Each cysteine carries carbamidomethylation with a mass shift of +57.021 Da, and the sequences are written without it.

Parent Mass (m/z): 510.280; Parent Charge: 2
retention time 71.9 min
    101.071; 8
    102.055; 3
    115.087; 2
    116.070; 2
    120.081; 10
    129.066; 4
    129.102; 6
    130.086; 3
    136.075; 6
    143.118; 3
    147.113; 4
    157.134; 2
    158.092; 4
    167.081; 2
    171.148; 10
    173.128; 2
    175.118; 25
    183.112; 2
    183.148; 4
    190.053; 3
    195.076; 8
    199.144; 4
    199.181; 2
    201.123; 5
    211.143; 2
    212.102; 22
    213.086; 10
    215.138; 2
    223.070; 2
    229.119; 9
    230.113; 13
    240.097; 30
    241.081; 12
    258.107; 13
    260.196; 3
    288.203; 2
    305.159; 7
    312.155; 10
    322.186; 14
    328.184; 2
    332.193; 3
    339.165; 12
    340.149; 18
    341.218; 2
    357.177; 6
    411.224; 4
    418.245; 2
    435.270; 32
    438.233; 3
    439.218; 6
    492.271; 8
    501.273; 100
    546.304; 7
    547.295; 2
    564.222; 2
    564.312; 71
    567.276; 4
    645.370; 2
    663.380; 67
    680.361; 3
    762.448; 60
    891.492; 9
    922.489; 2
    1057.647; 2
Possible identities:
1. QEVVELFR, 99%
Formula: C46H74N12O14
Monoisotopic mass: 1018.5447 Da
Source protein: Alcohol dehydrogenase 4 (Mp_4g17380, A0AAF6BAU6)
Residues the ladder does not order: none
Fragment assignments:
mz,ion
501.273,precursor-18^2+
564.312,y4
663.380,y5
762.448,y6
435.270,y3
240.097,b2-18
175.118,y1
340.149,b3-17
322.186,y2
258.107,b2
230.113,a2
339.165,b3-18
241.081,b2-17
120.081,imm F
171.148,internal VV-28
891.492,y7
229.119,internal EV
101.071,a1
546.304,y4-18
305.159,y2-17
357.177,b3
439.218,b4-17
201.123,internal EV-28
567.276,b5-18
199.144,internal VV
158.092,y1-17
332.193,y5^2+
102.055,imm E
680.361,b6-18
438.233,b4-18
328.184,internal EVV
418.245,y3-17
645.370,y5-18

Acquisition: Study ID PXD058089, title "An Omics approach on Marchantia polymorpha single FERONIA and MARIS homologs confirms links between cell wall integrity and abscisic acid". The sample comes from Marchantia polymorpha. Conditions of this sample: run type: fraction series; material: thallus with rhizoids; pooled conditions: Tak-1, Tak-2, Mpfer-1, Mpmri-1; extract: strong cation exchange fractionation; fraction: SCX fraction 6. Protease: trypsin. Instrument: Q Exactive Plus (fragmentation by HCD).